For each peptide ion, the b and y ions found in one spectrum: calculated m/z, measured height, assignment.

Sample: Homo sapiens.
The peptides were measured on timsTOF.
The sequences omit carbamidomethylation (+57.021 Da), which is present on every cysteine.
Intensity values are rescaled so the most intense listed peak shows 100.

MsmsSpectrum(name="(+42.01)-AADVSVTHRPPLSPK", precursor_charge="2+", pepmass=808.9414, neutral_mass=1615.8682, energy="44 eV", peak_mz=[300.119, 331.198, 399.187, 486.219, 638.387, 686.336, 794.488, 823.394, 931.547, 979.496, 1032.595, 1131.663, 1218.695], height=[47, 24, 100, 63, 38, 83, 63, 31, 51, 42, 57, 33, 30], ann=["b3", "y3", "b4", "b5", "y6", "b7", "y7", "b8", "y8", "b9", "y9", "y10", "y11"])

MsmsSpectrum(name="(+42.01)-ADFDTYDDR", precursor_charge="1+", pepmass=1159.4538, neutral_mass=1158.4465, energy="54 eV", peak_mz=[376.150, 405.173, 669.284, 755.288, 931.379], height=[100, 37, 86, 89, 60], ann=["b3", "y3", "y5", "b6", "y7"])

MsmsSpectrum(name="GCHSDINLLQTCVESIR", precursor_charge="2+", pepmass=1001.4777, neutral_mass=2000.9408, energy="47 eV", peak_mz=[355.118, 442.150, 504.278, 557.177, 670.261, 784.304, 864.424, 992.483, 1010.472, 1105.567], height=[100, 42, 51, 7, 71, 69, 22, 28, 47, 20], ann=["b3", "b4", "y4", "b5", "b6", "b7", "y7", "y8", "b9", "y9"])

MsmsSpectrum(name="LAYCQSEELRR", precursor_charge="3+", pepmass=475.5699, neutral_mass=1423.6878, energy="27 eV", peak_mz=[287.177, 395.214, 459.244, 539.259, 573.347, 620.791, 656.309, 702.389, 789.421], height=[17, 14, 19, 13, 9, 100, 40, 12, 15], ann=["y4++", "y6++", "y7++", "y8++", "y4", "y9++", "y10++", "y5", "y6"])